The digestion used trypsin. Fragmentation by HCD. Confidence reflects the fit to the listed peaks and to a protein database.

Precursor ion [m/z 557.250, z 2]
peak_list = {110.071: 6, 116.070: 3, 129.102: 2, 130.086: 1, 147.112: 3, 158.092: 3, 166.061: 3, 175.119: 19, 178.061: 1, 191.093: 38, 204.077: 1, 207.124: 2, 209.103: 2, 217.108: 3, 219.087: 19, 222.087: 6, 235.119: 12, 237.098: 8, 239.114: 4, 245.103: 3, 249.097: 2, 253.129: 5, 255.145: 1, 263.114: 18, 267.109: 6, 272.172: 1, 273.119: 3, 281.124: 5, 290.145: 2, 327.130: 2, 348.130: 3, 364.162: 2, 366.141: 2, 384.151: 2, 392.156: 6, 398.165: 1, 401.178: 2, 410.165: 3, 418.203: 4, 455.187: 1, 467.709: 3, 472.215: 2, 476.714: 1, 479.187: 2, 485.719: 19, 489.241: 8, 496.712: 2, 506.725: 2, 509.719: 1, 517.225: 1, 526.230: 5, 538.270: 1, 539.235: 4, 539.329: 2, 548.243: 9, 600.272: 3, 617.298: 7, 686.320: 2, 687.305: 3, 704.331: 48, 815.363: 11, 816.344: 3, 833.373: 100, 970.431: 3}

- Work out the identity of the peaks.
  y1+ +R at 175.119, y2+ +D at 290.145, y3+ +Q at 418.203, y4+ +A at 489.241, y5+ +Q at 617.298, y6+ +S at 704.331, y7+ +E at 833.373, y8+ +H at 970.431, y8++ at 485.719, b2+ +[+42.0106]-TH at 281.124, b3+ +E at 410.165, y1-NH3+ at 158.092, y2-NH3+ at 273.119, y3-NH3+ at 401.178, y4-NH3+ at 472.215, y5-NH3+ at 600.272, y6-H2O+ at 686.320, y6-NH3+ at 687.305, y7-H2O+ at 815.363, y7-NH3+ at 816.344, y8-H2O++ at 476.714, b2-H2O+ at 263.114, b3-H2O+ at 392.156, b4-H2O+ at 479.187, a1+ at 116.070, a2+ at 253.129, prec-H2O++ at 548.243, HE-CO internal at 239.114, HE-H2O internal at 249.097, HE internal at 267.109, Imm-H at 110.071

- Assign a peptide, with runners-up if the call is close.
  [+42.0106]-THESQAQDR (prob. 99%)